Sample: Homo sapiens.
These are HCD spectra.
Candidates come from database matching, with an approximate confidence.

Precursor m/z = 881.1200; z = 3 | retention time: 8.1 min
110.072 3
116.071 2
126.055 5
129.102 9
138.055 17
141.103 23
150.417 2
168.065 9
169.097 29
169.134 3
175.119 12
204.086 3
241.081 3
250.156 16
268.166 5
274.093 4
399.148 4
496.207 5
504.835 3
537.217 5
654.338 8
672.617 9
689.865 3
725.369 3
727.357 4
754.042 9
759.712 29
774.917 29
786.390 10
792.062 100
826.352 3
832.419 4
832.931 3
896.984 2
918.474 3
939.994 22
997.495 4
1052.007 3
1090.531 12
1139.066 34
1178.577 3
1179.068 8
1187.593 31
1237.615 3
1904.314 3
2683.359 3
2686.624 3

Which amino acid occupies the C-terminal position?
R, arginine.

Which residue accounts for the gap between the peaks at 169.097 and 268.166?
The peaks are 99.069 apart, matching valine (V) with residue mass 99.068.

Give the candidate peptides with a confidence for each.
1. APVPPGEDSKDVAAPHRQPLTSSER (confident, 99%)

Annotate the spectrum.
175.12 is y1+ | 654.34 is y11++ | 689.87 is y12++ | 774.92 is y14++ | 832.42 is y15++ | 939.99 is y17++ | 997.50 is y18++ | 1090.53 is y20++ | 1139.07 is y21++ | 1187.59 is y22++ | 792.06 is y22+++ | 169.10 is b2+ | 268.17 is b3+ | 1178.58 is y22-H2O++ | 1179.07 is y22-NH3++ | 250.16 is b3-H2O+ | 141.10 is a2+ | 399.15 is int PGED | 496.21 is int PPGED | 110.07 is H immonium